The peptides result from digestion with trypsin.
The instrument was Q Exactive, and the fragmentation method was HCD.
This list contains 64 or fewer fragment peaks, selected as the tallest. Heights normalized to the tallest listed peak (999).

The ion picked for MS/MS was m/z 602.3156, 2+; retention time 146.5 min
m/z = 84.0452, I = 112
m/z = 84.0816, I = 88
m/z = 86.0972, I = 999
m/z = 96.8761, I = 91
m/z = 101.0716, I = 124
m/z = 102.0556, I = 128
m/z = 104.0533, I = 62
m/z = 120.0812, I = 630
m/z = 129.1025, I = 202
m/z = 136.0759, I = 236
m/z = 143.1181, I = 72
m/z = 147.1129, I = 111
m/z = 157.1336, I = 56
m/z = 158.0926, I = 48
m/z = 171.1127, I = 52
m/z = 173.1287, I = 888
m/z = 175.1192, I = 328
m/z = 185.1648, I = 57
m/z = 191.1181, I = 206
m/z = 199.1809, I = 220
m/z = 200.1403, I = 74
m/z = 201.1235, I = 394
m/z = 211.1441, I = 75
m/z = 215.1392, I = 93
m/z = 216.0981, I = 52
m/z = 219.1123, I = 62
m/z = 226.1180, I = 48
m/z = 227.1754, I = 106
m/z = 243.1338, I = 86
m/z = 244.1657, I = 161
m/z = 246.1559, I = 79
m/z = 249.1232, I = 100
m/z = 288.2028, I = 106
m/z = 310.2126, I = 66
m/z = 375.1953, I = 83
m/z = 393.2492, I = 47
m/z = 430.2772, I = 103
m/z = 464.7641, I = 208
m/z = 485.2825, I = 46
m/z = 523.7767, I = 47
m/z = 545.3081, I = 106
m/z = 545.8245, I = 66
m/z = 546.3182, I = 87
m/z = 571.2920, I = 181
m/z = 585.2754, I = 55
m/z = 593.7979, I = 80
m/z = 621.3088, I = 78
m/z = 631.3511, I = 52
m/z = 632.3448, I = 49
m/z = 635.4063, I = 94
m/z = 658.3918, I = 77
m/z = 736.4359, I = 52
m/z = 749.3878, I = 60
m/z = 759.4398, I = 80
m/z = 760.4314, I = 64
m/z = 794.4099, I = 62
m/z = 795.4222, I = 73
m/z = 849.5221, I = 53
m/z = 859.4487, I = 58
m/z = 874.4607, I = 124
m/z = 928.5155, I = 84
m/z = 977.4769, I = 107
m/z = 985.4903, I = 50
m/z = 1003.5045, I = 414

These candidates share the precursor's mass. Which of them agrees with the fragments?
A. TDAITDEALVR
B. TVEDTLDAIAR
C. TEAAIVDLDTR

B, namely TVEDTLDAIAR. Matched ions (b and y): 1 for A, 9 for B and 1 for C.

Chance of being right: 0.99
Peak annotations:
175.1192  y1
246.1559  y2
430.2772  y4
545.3081  y5
658.3918  y6
759.4398  y7
874.4607  y8
1003.5045  y9
201.1235  b2
158.0926  y1-NH3
985.4903  y9-H2O
173.1287  a2
593.7979  prec-NH3++
215.1392  internal TL
84.0452  imm. E-H2O
86.0972  imm. L/I
102.0556  imm. E